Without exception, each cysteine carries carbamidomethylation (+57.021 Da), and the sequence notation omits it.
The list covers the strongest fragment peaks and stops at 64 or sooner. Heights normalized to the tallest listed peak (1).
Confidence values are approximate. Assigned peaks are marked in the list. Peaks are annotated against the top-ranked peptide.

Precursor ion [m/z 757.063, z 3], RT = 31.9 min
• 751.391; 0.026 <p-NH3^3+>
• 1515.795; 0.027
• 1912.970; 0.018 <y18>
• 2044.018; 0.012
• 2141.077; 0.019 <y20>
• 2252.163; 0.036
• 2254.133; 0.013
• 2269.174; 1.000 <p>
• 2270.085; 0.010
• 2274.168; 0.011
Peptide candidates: {"KVETSVSGLTTTEKELNGYGR": "low"}

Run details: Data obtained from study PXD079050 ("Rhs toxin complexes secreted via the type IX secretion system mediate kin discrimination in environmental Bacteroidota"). The sample is from Chryseobacterium nematophagum. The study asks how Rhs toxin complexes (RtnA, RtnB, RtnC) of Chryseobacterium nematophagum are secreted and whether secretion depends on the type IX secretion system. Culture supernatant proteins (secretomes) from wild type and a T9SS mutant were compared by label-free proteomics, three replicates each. The sample: material: culture supernatant (secreted proteins); genotype: wild type; time: overnight culture; extract: TCA precipitation. Digest: trypsin. The spectra were recorded on timsTOF HT.